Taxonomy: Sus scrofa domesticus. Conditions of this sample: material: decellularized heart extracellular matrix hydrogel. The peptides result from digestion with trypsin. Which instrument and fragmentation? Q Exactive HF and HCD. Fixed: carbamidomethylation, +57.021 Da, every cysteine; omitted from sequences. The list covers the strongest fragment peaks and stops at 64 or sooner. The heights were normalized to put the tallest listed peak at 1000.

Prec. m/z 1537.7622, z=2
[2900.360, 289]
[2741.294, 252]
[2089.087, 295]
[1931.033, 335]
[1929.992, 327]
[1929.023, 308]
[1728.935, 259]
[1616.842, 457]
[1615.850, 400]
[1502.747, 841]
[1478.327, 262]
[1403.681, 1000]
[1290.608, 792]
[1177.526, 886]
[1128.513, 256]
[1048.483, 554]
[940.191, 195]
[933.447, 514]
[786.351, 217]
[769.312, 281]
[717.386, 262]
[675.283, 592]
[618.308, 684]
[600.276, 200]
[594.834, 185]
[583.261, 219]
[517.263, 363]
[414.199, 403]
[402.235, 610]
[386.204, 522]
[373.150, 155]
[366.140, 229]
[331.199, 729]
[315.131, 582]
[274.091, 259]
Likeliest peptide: AENVWGETTSAAELLVLLEDTDVTDAPSK [confident]
Calculated monoisotopic mass: 3073.4979 Da
Bond coverage: 18 of 28
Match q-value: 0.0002
Order not shown by the fragments: A1-N3, G6-E7, T8-A11, A12-E13, T21-D22, P27-K29
Annotated peaks: y13 = 1403.681, y11 = 1177.526, y14 = 1502.747, y12 = 1290.608, y3 = 331.199, y6 = 618.308, y4 = 402.235, b3 = 315.131, y10 = 1048.483, a4 = 386.204, y9 = 933.447, y15 M+1 = 1616.842, b4 = 414.199, y15 = 1615.850, y5 = 517.263, y18 = 1929.023, b7-NH3 = 769.312, y7 = 717.386, y16 = 1728.935, b11-H2O = 1128.513, b5-NH3 = 583.261, b7 = 786.351, b5 = 600.276, WGE internal = 373.150